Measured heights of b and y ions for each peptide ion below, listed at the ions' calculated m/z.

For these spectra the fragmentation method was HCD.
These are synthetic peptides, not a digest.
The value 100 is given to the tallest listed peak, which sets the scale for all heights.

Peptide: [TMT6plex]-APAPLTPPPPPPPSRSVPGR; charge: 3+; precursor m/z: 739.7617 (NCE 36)
175.119 10 y1
301.207 58 b1
329.193 5 y3
398.260 5 b2
469.297 58 b3
476.770 2 y9++
515.294 5 y5
525.296 12 y10++
573.823 30 y11++
622.349 70 y12++
670.875 55 y13++
679.434 30 b5
719.402 100 y14++
769.926 12 y15++
780.482 77 b6
874.994 20 y17++
910.513 5 y18++
952.532 8 y9
959.039 43 y19++
1022.083 5 b19++
1049.585 20 y10
1146.638 27 y11
1243.691 30 y12
1340.743 18 y13
1437.796 10 y14

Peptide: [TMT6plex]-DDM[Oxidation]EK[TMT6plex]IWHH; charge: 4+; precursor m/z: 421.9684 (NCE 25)
156.077 45 y1
293.136 26 y2
345.197 20 b1
460.224 100 b2
475.282 72 y5++
479.215 43 y3
539.803 40 y6++
547.284 67 b5++
592.299 56 y4
603.826 18 b6++
607.260 53 b3
613.321 22 y7++

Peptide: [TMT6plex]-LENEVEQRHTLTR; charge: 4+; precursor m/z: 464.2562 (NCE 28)
175.119 27 y1
276.167 7 y2
304.510 2 y7+++
314.182 2 y5++
343.254 37 b1
347.525 1 y8+++
380.548 5 y9+++
389.251 9 y3
392.233 4 y6++
456.262 41 y7++
472.297 40 b2
490.298 11 y4
520.783 100 y8++
570.318 61 y9++
586.340 57 b3
614.330 4 b8++
627.357 10 y5
634.839 12 y10++
682.860 2 b9++
691.860 3 y11++
715.382 39 b4
814.451 3 b5